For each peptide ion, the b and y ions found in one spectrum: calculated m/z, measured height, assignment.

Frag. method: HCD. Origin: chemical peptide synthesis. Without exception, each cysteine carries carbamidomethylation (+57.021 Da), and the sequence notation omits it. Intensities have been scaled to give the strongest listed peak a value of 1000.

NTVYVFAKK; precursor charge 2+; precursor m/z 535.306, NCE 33
```text
147.113; 140 "y1",
216.098; 460 "b2",
275.208; 240 "y2",
315.166; 130 "b3",
346.245; 190 "y3",
378.226; 40 "y6++",
427.760; 30 "y7++",
478.284; 50 "y8++",
493.313; 330 "y4",
592.382; 280 "y5",
755.445; 1000 "y6",
854.513; 560 "y7",
955.561; 50 "y8"
```

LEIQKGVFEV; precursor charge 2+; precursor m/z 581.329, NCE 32
```text
118.086; 210 "y1",
243.134; 1000 "b2",
247.129; 60 "y2",
356.218; 90 "b3",
394.197; 70 "y3",
458.269; 30 "b8++",
460.266; 30 "y8++",
484.277; 50 "b4",
612.372; 40 "b5",
669.393; 110 "b6",
678.382; 330 "y6",
768.461; 250 "b7",
806.441; 140 "y7",
915.530; 120 "b8",
919.525; 560 "y8",
1044.572; 90 "b9",
1048.567; 200 "y9"
```

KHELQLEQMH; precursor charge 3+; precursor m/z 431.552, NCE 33
```text
156.077; 1000 "y1",
198.106; 20 "b3++",
254.648; 40 "b4++",
266.161; 80 "b2",
287.117; 230 "y2",
318.677; 20 "b5++",
329.155; 10 "y5++",
395.204; 110 "b3",
415.176; 60 "y3",
439.740; 10 "b7++",
508.288; 50 "b4",
544.218; 130 "y4",
636.346; 60 "b5",
657.302; 90 "y5"
```

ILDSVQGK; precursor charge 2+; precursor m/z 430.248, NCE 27
```text
204.134; 40 "y2",
227.175; 210 "b2",
332.193; 70 "y3",
342.202; 20 "b3",
373.706; 20 "y7++",
431.261; 30 "y4",
518.293; 130 "y5",
633.320; 1000 "y6",
746.404; 400 "y7"
```

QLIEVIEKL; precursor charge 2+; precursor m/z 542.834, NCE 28
```text
132.102; 120 "y1",
242.150; 320 "b2",
260.197; 460 "y2",
355.234; 120 "b3",
389.239; 360 "y3",
422.263; 140 "y7++",
477.287; 150 "b8++",
484.277; 50 "b4",
502.324; 660 "y4",
583.345; 80 "b5",
601.392; 530 "y5",
696.429; 70 "b6",
730.435; 1000 "y6",
825.472; 60 "b7",
843.519; 900 "y7",
953.567; 30 "b8",
956.603; 100 "y8"
```

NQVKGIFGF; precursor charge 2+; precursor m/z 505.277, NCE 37
```text
166.086; 1000 "y1",
223.108; 610 "y2",
243.109; 490 "b2",
342.177; 200 "b3",
370.176; 90 "y3",
470.272; 20 "b4",
527.294; 160 "b5",
640.378; 100 "b6",
668.377; 160 "y6",
767.445; 120 "y7",
787.446; 10 "b7"
```